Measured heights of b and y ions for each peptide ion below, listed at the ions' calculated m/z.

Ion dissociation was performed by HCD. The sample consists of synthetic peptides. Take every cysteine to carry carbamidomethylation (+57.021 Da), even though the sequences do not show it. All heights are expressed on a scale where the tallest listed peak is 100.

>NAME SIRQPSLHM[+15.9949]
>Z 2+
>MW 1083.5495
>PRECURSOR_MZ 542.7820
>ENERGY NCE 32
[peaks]
[166.053, 37] = y1;
[201.123, 3] = b2;
[303.112, 29] = y2;
[335.188, 3] = b6²⁺;
[357.224, 9] = b3;
[391.730, 1] = b7²⁺;
[416.196, 3] = y3;
[442.724, 2] = y7²⁺;
[460.259, 40] = b8²⁺;
[485.283, 10] = b4;
[503.228, 2] = y4;
[582.336, 2] = b5;
[600.281, 6] = y5;
[669.368, 16] = b6;
[728.340, 2] = y6;
[782.452, 100] = b7;
[884.441, 3] = y7;
[919.511, 15] = b8

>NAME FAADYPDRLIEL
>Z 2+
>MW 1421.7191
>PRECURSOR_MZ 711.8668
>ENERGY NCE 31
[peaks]
[132.102, 17] = y1;
[219.113, 77] = b2;
[261.145, 5] = y2;
[290.150, 14] = b3;
[405.177, 24] = b4;
[428.250, 3] = y7²⁺;
[468.714, 4] = b8²⁺;
[525.256, 4] = b9²⁺;
[568.240, 5] = b5;
[643.414, 7] = y5;
[758.441, 8] = y6;
[855.493, 100] = y7;
[936.421, 5] = b8;
[1018.557, 46] = y8;
[1049.505, 14] = b9;
[1133.584, 26] = y9;
[1162.589, 21] = b10;
[1204.621, 47] = y10;
[1275.658, 10] = y11;
[1291.632, 6] = b11

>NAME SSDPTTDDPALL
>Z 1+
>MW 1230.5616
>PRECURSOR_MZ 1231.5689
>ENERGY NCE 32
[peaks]
[245.186, 38] = y2;
[290.098, 25] = b3;
[316.223, 5] = y3;
[387.151, 16] = b4;
[413.276, 100] = y4;
[488.199, 24] = b5;
[528.303, 7] = y5;
[589.246, 19] = b6;
[704.273, 28] = b7;
[819.300, 44] = b8;
[916.353, 10] = b9;
[942.478, 26] = y9;
[987.390, 52] = b10;
[1100.474, 20] = b11

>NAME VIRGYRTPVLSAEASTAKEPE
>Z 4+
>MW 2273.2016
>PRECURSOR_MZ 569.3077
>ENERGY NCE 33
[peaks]
[148.060, 17] = y1;
[245.113, 38] = y2;
[337.671, 3] = y6²⁺;
[369.261, 1] = b3;
[374.156, 4] = y3;
[423.751, 1] = b7²⁺;
[502.251, 8] = y4;
[521.811, 14] = b9²⁺;
[573.288, 16] = y5;
[578.353, 16] = b10²⁺;
[621.870, 31] = b11²⁺;
[657.388, 58] = b12²⁺;
[674.336, 7] = y6;
[677.372, 5] = b19³⁺;
[721.909, 100] = b13²⁺;
[757.428, 25] = b14²⁺;
[761.368, 5] = y7;
[800.944, 6] = b15²⁺;
[832.405, 2] = y8;
[851.468, 2] = b16²⁺;
[886.986, 3] = b17²⁺